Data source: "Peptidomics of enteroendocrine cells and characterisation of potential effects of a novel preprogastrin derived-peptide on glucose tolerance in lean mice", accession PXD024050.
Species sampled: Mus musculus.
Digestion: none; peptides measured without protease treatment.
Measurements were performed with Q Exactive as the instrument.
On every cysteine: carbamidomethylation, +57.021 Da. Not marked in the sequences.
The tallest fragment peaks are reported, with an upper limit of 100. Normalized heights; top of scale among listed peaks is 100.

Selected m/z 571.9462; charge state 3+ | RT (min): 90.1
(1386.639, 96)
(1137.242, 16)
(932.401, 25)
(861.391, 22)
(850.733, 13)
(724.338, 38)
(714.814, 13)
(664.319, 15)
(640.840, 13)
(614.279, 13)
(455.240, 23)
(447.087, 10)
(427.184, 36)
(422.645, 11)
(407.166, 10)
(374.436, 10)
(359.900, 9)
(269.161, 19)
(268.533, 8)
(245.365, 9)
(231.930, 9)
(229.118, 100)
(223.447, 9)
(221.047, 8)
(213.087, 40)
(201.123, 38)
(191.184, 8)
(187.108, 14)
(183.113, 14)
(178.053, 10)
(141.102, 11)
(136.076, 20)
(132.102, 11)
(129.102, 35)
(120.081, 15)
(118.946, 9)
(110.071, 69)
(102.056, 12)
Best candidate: IDVPDVDVHGPDWHL (prob. 0.99)
Modifications: none
Elemental formula: C78H112N20O24
Mass error: +0.5 ppm
Explained intensity: 60%
Backbone bonds with an ion: 7 of 14
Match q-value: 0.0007
Protein: AHNAK nucleoprotein (Ahnak, E9Q616)
Neutral mass: 1712.817 Da
Residues the ladder does not order: I1-D2, P4-V8, G10-D12
What each peak is: 132.10: y1 | 269.16: y2 | 455.24: y3 | 724.34: y6 | 861.39: y7 | 1386.64: y12 | 229.12: b2 | 201.12: a2 | 213.09: internal-PD | 407.17: internal-HGPD | 427.18: internal-DVPD | 110.07: imm H